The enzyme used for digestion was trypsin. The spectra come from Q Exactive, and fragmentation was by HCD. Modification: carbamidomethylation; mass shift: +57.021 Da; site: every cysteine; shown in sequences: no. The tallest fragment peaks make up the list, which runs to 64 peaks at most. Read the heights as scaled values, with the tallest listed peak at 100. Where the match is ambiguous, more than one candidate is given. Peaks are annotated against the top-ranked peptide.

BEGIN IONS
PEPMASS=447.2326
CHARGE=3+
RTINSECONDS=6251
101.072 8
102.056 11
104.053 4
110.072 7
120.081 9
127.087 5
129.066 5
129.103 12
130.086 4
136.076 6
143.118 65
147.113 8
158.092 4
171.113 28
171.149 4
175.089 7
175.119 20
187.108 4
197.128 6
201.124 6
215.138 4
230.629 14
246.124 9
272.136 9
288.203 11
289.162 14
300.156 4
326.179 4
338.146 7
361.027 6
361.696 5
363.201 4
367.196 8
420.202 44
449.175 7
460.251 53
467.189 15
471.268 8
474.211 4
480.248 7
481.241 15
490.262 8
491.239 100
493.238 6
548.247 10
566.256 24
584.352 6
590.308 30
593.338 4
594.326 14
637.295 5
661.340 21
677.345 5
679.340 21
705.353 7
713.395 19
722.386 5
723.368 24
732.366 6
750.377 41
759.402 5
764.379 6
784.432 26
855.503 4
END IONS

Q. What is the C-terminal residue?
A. R, that is, arginine.

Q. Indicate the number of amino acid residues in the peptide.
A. It has 12 residues.

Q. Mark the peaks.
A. 175.119 y1, 289.162 y2, 420.202 y3, 491.239 y4, 246.124 y4++, 590.308 y5, 661.340 y6, 338.146 b3, 467.189 b4, 566.256 b5, 679.340 b6, 750.377 b7, 158.092 y1-NH3, 272.136 y2-NH3, 474.211 y4-NH3, 449.175 b4-H2O, 548.247 b5-H2O, 732.366 b7-H2O, 102.056 a1, 722.386 a7, 143.118 internal AV-CO, 171.113 internal AV, 104.053 imm. M, 110.072 imm. H

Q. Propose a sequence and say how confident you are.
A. EAHEVLAVAMNR (99%)